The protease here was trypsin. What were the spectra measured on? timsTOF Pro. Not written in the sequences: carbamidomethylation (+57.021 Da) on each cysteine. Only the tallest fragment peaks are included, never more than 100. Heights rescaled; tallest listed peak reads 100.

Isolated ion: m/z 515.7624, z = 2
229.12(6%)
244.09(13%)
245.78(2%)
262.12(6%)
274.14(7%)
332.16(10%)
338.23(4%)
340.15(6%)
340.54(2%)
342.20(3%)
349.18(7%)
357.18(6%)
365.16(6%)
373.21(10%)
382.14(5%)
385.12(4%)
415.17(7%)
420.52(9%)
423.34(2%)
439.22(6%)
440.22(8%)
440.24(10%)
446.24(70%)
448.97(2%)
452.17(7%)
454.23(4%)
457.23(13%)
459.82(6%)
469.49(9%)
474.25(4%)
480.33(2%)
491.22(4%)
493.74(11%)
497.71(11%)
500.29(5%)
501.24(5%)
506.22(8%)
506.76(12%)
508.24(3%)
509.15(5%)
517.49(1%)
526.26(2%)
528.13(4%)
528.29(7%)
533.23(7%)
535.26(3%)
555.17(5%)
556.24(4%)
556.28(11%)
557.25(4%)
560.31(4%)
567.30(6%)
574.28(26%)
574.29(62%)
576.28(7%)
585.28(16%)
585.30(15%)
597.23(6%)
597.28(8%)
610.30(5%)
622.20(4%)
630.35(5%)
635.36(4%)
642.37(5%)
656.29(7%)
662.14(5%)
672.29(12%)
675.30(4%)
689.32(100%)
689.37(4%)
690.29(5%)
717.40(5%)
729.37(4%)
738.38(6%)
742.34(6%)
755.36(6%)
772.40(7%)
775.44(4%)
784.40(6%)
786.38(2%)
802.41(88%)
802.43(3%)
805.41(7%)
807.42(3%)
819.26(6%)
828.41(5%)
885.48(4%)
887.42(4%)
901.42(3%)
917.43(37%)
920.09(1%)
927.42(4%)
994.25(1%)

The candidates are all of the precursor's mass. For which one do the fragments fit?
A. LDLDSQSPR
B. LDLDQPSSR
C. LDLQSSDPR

B. Matching b and y ions: 7 for A, 9 for B and 5 for C.

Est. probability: 0.99
Ion assignments:
349.18 → y_3
446.24 → y_4
574.29 → y_5
689.32 → y_6
802.41 → y_7
917.43 → y_8
229.12 → b_2
342.20 → b_3
457.23 → b_4
332.16 → y_3-17
556.28 → y_5-18
672.29 → y_6-17
784.40 → y_7-18
439.22 → b_4-18
506.76 → parent-18^2+
244.09 → int DQ
454.23 → int LDQP